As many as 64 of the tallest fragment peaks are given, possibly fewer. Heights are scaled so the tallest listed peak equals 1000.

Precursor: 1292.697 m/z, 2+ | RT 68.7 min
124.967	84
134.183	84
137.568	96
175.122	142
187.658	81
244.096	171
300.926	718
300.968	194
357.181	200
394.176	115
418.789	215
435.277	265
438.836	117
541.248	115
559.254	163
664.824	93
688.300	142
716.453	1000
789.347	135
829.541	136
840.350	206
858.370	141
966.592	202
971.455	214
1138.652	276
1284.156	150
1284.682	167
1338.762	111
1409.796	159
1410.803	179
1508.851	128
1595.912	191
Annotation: y1 at 175.122 | y3 at 435.277 | y6 at 716.453 | y7 at 829.541 | y8 at 966.592 | y10 at 1138.652 | y12 at 1338.762 | y13 at 1409.796 | y14 at 1508.851 | y15 at 1595.912 | b5 at 559.254 | b6 at 688.300 | b7 at 789.347 | b4-H2O at 394.176 | b5-H2O at 541.248 | b8-H2O at 858.370 | b9-H2O at 971.455 | parent-NH3++ at 1284.156 | y13 iso1 at 1410.803
Hits:
* [-17.0265]-QVNSFETSLSVASIGDHIPAIFIR [secure]
Modified residues: cyclisation to pyroglutamate on the N-terminus | Calculated mass: 2583.3333 Da | Backbone bonds with an ion: 13 of 23 | Precursor neutral mass: 2583.379 Da | Order not fixed by the main ion series: Q1-F5, S8-L9, S13-I14, G15-D16, P19-I21, F22-I23

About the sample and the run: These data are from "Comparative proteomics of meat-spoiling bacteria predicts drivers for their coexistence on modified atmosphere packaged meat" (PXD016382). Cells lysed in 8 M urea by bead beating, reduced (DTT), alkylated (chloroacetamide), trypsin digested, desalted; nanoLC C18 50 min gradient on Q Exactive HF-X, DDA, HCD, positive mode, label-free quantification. Conditions of this sample: material: bacterial cells; medium: meat simulation medium; time: exponential growth phase. The protein sample was treated with trypsin for digestion. Note that the data were acquired on Q Exactive HF-X with HCD fragmentation.